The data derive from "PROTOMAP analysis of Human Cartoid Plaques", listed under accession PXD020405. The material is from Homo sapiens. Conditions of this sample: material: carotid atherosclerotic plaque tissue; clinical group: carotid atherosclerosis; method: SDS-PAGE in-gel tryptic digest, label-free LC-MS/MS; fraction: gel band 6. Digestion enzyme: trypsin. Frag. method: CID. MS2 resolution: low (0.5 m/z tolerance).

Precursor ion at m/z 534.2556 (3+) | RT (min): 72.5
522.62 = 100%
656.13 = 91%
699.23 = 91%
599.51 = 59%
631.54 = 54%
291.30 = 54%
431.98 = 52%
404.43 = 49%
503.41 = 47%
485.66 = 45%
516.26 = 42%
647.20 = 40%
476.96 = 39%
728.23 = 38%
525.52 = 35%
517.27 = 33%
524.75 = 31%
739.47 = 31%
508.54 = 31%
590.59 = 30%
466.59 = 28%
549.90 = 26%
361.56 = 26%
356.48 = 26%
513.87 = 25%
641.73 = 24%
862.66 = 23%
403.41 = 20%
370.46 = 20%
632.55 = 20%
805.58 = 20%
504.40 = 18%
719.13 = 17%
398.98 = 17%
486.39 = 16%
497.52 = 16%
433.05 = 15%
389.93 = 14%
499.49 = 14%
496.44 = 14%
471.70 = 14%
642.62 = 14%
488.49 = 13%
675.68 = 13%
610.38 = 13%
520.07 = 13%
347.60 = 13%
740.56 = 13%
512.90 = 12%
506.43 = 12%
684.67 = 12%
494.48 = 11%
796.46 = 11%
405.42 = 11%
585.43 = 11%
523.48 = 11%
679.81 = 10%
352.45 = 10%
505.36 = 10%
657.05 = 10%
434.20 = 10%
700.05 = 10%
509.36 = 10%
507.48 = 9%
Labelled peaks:
- 291.30: y3
- 370.46: b7++
- 398.98: b8++
- 403.41: y7++
- 404.43: y4
- 405.42: y4 isotope
- 431.98: y8++
- 496.44: y9++ or y13+++
- 503.41: y5
- 504.40: y5 isotope
- 549.90: b10++
- 599.51: b11++
- 610.38: b6
- 631.54: y6
- 632.55: y6 isotope
- 656.13: b12++
- 675.68: y12++ or b13-H2O++
- 684.67: b13++
- 728.23: b14++
- 739.47: b7
- 740.56: b7 isotope
- 796.46: b8
- 805.58: y7
- 862.66: y8
What it could be:
* GGHWATEGC[Propionamide]QVLGSK, 0.90
Formula: C68H105N21O22S | Precursor mass error: -0.9 ppm | Explained intensity: 43% | Backbone bonds with an ion: 9 of 14 | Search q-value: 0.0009 | Stretches of unproven order: G1-T6